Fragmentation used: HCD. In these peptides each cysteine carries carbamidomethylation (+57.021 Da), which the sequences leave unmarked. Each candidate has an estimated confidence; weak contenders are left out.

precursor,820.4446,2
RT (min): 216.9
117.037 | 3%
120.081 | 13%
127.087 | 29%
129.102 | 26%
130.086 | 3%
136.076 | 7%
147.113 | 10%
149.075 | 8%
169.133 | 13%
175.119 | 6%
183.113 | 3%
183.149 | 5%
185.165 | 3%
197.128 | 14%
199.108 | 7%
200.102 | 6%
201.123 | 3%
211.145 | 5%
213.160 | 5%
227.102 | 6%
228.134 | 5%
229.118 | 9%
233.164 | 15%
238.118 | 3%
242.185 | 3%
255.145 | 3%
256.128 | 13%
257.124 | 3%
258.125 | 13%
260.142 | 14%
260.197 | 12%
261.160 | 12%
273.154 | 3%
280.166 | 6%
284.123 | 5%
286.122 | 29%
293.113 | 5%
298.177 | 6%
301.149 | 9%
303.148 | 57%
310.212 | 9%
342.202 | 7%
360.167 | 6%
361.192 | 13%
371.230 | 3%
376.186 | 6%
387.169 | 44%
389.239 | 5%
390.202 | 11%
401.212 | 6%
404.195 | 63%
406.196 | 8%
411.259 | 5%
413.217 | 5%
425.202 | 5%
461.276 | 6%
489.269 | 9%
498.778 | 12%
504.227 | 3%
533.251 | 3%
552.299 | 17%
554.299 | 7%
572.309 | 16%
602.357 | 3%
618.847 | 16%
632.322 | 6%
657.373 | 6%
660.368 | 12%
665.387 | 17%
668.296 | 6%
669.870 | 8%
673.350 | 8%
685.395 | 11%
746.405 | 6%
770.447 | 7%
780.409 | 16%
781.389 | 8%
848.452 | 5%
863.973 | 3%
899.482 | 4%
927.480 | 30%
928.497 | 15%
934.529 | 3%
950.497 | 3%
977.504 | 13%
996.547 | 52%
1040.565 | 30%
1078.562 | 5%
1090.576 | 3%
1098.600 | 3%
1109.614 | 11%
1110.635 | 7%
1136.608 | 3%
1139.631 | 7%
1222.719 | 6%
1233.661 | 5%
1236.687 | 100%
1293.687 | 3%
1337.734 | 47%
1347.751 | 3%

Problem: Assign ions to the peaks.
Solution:
y1 +K 147.113
y2 +I 260.197
y3 +E 389.239
y4 +Y 552.299
y5 +I 665.387
y6 +D 780.409
y7 +F 927.480
y8 +L 1040.565
y9 +V 1139.631
y10 +P 1236.687
y10^2+ 618.847
y11 +T 1337.734
b2 +(carb)-MK 303.148
b3 +T 404.195
y1-18 129.102
y1-17 130.086
y2-18 242.185
y3-18 371.230
y11-18^2+ 660.368
b2-17 286.122
b3-17 387.169
internal-PV-28 169.133
internal-VL-28 185.165
internal-PV 197.128
internal-TP 199.108
internal-DI-28 201.123
internal-VL 213.160
internal-DI 229.118
internal-LF-28 233.164
internal-LF 261.160
internal-TPV-18 280.166
internal-YE 293.113
internal-TPV 298.177
internal-PVL 310.212
internal-LFD 376.186
internal-IYE 406.196
internal-TPVL 411.259
internal-LFDI 489.269
internal-PVLFD 572.309
internal-PVLFDI 685.395
F immonium 120.081
Y immonium 136.076

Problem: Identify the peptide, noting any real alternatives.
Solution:
#1 (carb)-MKTPVLFDIYEIK (high)

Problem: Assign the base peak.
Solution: The m/z 1236.687 peak is y10, meaning the last 10 residues (PVLFDIYEIK), charge 1+.

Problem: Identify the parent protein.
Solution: Annexin A11 (ANXA11, P50995), residues 270 to 282.

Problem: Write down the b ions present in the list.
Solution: b2 and b3.

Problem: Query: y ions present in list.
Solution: y1, y2, y3, y4, y5, y6, y7, y8, y9, y10 and y11.